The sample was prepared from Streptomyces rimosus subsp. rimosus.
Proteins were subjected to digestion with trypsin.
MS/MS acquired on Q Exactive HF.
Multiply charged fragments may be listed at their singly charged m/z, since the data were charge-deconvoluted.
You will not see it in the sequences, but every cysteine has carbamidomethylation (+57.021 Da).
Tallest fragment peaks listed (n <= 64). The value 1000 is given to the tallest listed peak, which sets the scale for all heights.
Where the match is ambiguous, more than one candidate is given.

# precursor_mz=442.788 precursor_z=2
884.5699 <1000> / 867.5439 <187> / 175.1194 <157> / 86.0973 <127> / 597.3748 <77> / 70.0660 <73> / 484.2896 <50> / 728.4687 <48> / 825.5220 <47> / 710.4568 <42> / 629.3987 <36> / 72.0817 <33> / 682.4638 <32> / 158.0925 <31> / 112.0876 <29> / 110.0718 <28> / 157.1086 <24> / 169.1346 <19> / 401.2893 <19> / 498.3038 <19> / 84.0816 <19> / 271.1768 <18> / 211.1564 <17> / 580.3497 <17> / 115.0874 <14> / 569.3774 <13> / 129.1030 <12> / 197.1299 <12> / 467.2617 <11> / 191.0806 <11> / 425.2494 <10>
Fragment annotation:
| m/z | ion |
|---|---|
| 72.0817 | Imm-V |
| 86.0973 | Imm-L/I |
| 112.0876 | Imm-R-NH3 |
| 157.1086 | y1-H2O |
| 158.0925 | y1-NH3 |
| 175.1194 | y1 |
| 271.1768 | y2-NH3 |
| 401.2893 | y3 |
| 467.2617 | b4-NH3 |
| 484.2896 | b4 |
| 569.3774 | a5 |
| 580.3497 | b5-NH3 |
| 597.3748 | b5 |
| 629.3987 | y5 |
| 682.4638 | a6 |
| 710.4568 | b6 |
| 728.4687 | y6 |
| 884.5699 | p |
Suggested sequence: RVVEIIR (confidence 60%); alternatively RVVELLR (confidence 40%)
Observed mass: 883.561 Da